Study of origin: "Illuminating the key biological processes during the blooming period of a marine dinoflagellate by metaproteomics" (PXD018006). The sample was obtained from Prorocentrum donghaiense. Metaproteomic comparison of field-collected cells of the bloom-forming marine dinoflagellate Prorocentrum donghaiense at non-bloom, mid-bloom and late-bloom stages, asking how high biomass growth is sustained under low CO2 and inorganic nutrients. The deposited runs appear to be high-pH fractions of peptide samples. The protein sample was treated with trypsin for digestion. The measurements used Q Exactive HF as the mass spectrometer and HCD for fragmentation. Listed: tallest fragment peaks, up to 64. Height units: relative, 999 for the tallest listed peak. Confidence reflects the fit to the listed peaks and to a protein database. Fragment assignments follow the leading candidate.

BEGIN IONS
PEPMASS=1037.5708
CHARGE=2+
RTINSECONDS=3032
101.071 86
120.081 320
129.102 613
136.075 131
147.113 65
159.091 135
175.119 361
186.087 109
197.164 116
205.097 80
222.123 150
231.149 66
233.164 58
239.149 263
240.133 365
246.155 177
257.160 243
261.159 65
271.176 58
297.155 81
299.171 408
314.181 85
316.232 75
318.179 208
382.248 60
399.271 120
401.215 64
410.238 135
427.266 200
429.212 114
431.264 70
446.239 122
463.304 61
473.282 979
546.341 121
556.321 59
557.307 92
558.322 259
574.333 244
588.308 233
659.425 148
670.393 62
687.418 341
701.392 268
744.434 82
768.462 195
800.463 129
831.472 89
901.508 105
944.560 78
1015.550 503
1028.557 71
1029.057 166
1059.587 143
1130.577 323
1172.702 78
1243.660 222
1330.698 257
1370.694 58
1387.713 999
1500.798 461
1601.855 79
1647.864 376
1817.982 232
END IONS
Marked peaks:
* 175.12 = y1
* 246.16 = y2
* 473.28 = y4
* 588.31 = y5
* 701.39 = y6
* 800.46 = y7
* 901.51 = y8
* 1015.55 = y9
* 1130.58 = y10
* 1243.66 = y11
* 1330.70 = y12
* 1387.71 = y13
* 1500.80 = y14
* 1647.86 = y15
* 1817.98 = y17
* 257.16 = b2
* 314.18 = b3
* 427.27 = b4
* 574.33 = b5
* 687.42 = b6
* 744.43 = b7
* 831.47 = b8
* 944.56 = b9
* 1059.59 = b10
* 1601.86 = b15
* 1370.69 = y13-NH3
* 239.15 = b2-H2O
* 240.13 = b2-NH3
* 297.16 = b3-NH3
* 410.24 = b4-NH3
* 556.32 = b5-H2O
* 557.31 = b5-NH3
* 670.39 = b6-NH3
* 399.27 = a4
* 546.34 = a5
* 659.43 = a6
* 1028.56 = precursor-H2O++
* 1029.06 = precursor-NH3++
* 186.09 = internal QG
* 233.16 = internal LF-CO
* 261.16 = internal LF
* 299.17 = internal QGL
* 318.18 = internal GLF
* 431.26 = internal GLFL
* 446.24 = internal QGLF
* 101.07 = imm(Q)
* 120.08 = imm(F)
Proposed peptide: KQGLFLGSLDNTVLDNIAR [very strong]
PTMs: none
Molecular formula: C91H152N26O29
Calculated mass: 2073.1219 Da
Error: +2.5 ppm
Matched intensity: 82%
Bond coverage: 16 of 18
Source protein: Glutamate-1-semialdehyde 2,1-aminomutase (PCOR1329_LOCUS57380, A0ABN9VEP5)
Measured neutral mass: 2073.127 Da
Order not fixed by the main ion series: K1-Q2, N16-I17